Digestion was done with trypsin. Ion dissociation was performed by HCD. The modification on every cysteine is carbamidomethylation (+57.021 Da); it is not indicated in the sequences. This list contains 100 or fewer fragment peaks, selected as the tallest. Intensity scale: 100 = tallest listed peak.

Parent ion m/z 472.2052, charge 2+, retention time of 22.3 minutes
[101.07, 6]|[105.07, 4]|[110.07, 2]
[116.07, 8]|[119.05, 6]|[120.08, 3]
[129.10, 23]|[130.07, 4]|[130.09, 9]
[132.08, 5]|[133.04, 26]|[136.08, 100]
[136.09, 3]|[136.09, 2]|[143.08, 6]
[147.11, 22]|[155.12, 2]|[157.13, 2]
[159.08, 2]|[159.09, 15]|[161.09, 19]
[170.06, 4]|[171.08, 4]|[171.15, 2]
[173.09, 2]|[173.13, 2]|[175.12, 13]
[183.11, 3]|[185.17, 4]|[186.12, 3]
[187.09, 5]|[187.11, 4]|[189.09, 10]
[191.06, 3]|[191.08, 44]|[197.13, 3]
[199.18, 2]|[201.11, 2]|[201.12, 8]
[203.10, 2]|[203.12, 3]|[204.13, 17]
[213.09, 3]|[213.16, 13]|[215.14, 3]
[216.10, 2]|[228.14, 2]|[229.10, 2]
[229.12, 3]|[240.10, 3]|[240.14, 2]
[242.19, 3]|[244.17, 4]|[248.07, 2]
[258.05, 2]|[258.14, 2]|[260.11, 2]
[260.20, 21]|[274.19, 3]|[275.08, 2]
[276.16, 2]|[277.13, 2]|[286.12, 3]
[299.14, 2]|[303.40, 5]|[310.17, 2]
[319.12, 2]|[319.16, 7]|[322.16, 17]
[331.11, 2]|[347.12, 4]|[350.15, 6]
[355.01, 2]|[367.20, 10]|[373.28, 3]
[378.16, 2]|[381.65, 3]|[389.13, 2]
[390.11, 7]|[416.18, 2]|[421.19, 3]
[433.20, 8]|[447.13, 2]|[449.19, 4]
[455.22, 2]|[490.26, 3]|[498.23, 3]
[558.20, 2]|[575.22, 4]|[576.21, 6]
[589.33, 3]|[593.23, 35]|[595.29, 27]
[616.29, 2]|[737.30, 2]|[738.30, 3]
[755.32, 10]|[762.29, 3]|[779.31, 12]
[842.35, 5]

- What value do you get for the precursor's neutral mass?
  In daltons, 942.396, from (m/z − 1.00728) × 2.

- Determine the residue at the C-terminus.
  K, that is, lysine.

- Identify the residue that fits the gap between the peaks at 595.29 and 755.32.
  The step is 160.03; cysteine (C) with carbamidomethylation has residue mass 160.03 and matches it.

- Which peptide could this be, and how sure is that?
  1. TSCPMGYK	99%

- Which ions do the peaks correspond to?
  129.10 -> y1-H2O, 130.09 -> y1-NH3, 133.04 -> imm(C(cam)), 136.08 -> imm(Y), 147.11 -> y1, 161.09 -> a2, 171.08 -> b2-H2O, 189.09 -> b2, 286.12 -> internal PMG, 310.17 -> y2, 331.11 -> b3-H2O, 367.20 -> y3, 378.16 -> y6++, 389.13 -> internal CPM, 449.19 -> internal PMGY, 498.23 -> y4, 595.29 -> y5, 738.30 -> y6-NH3, 755.32 -> y6, 842.35 -> y7
Likely interfering peptide: YWCNDGK (2+), giving 204.13 -> y2, 319.16 -> y3, 350.15 -> b2, 433.20 -> y4, 593.23 -> y5, 779.31 -> y6